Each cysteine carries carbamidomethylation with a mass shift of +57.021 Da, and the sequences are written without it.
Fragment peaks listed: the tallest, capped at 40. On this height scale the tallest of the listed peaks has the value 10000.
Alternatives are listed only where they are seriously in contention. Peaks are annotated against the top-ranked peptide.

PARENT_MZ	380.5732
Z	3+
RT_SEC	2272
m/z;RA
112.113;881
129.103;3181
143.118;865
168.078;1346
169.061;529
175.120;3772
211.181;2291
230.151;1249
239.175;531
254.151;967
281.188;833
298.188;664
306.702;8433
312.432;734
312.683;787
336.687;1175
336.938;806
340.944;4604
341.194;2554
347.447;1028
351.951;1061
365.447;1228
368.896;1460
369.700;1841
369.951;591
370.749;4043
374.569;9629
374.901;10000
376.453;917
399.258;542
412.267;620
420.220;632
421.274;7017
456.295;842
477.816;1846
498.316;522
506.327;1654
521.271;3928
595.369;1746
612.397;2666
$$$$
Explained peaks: 168.078 -> b2-H2O+, 169.061 -> b2-NH3+, 175.120 -> y1+, 230.151 -> int(TK), 298.188 -> y5-NH3++, 306.702 -> y5++, 370.749 -> y6++, 374.569 -> prec-H2O+++, 374.901 -> prec-NH3+++, 412.267 -> y7-H2O++, 421.274 -> y7++, 477.816 -> y8++, 498.316 -> y4-NH3+, 506.327 -> y9++, 595.369 -> y5-NH3+, 612.397 -> y5+
Shortlist:
1. QGITKPAIRR - very strong, 99%
Modified residues: none
Elemental formula: C49H90N18O13
Calculated mass: 1138.6935 Da
Precursor mass error: +3.8 ppm
Explained intensity: 62%
Backbone bonds with an ion: 6 of 9
From protein: Histone H4 (H4c1, P62806)
Protein positions: 28-37
Observed mass: 1138.698 Da
Termini: one end was not made by the enzyme
Order not shown by the fragments: P6-R9

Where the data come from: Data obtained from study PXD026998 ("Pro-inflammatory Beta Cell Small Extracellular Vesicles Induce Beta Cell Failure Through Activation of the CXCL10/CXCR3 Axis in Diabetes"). Sample origin: Mus musculus. The sample: strain: MIN6; material: small extracellular vesicles from beta cells; treatment: pro-inflammatory cytokines. Proteolysis was carried out with trypsin. Fragmentation was carried out by HCD, with Orbitrap Fusion Lumos as the instrument.